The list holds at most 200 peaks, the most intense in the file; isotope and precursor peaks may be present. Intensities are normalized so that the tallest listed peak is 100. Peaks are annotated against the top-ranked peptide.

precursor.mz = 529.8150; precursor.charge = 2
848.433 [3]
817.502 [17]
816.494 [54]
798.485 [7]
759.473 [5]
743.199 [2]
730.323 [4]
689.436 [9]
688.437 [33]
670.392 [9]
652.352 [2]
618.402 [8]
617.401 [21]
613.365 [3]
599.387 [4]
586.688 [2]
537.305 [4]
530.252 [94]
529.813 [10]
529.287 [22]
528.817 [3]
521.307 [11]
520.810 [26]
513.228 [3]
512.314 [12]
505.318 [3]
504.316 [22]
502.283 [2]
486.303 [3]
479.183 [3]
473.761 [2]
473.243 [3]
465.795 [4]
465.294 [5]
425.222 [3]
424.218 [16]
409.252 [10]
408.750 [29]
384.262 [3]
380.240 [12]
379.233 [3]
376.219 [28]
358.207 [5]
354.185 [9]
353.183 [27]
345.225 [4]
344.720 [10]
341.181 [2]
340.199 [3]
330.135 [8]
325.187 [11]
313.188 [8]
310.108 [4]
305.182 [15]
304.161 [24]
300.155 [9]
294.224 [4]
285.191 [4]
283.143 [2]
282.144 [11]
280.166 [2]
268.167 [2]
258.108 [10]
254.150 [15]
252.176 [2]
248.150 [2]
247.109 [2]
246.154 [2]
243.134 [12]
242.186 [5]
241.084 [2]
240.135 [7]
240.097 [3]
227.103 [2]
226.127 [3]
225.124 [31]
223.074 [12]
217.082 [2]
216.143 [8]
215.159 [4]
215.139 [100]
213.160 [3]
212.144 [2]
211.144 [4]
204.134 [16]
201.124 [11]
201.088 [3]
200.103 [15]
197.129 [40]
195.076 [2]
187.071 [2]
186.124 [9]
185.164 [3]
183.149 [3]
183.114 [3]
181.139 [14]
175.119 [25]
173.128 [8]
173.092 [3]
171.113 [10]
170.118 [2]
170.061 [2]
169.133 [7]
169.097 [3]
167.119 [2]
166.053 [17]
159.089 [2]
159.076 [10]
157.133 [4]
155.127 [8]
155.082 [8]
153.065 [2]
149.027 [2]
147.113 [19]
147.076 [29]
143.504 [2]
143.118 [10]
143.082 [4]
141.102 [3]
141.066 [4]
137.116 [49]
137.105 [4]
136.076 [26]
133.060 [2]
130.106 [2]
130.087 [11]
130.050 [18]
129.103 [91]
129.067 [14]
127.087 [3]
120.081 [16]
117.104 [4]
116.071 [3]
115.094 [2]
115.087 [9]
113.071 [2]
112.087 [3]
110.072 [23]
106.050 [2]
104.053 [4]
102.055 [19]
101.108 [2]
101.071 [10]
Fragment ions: 215.14 a2, 129.10 y1-H2O, 816.49 y9, 688.44 y7, 225.12 b2-H2O, 408.75 y9++, 376.22 y4, 353.18 b4-H2O, 520.81 prec-H2O++, 504.32 y5, 617.40 y6, 102.06 a1, 147.11 y1, 817.50 y9 iso1, 424.22 b5-H2O, 204.13 y2, 200.10 GAA internal, 305.18 y3, 129.07 GA internal, 243.13 b2, 380.24 y8++, 282.14 b3-H2O, 521.31 prec-H2O++ iso1, 130.09 y1-NH3, 143.12 LG-CO internal, 101.07 GA-CO internal, 409.25 y9++ iso1, 159.08 TG internal, 344.72 y7++, 529.81 prec++, 171.11 LG internal, 689.44 y7 iso1, 115.09 AA-CO internal, 300.16 b3, 186.12 y2-H2O, 354.19 b4-H2O iso1, 216.14 a2 iso1, 618.40 y6 iso1, 313.19 LGAA internal, 155.08 AT-H2O internal, 798.49 y9-H2O, 358.21 y4-H2O, 465.29 y10++, 242.19 LK internal, 759.47 y8, 465.80 y10++ iso1, 143.08 AA internal, 537.31 b6-H2O, 345.23 y7++ iso1, 141.07 TG-H2O internal, 599.39 y6-H2O, 173.09 AT internal, 384.26 AALK internal, 425.22 b5-H2O iso1, 226.13 b2-H2O iso1, 505.32 y5 iso1, 486.30 y5-H2O, 130.11 y1-H2O iso1, 101.11 Imm-K
Match: ELGAALKATGK - confident, 99%
Theoretical neutral mass: 1057.6132 Da; Explained intensity: 56%; Cleavages seen: 10 of 10; Observed mass: 1057.615 Da

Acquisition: The sample was prepared from Homo sapiens. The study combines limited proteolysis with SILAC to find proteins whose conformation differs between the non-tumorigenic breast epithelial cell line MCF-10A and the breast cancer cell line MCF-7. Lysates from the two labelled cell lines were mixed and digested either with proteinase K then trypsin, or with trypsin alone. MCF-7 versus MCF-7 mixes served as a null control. Frag. method: HCD.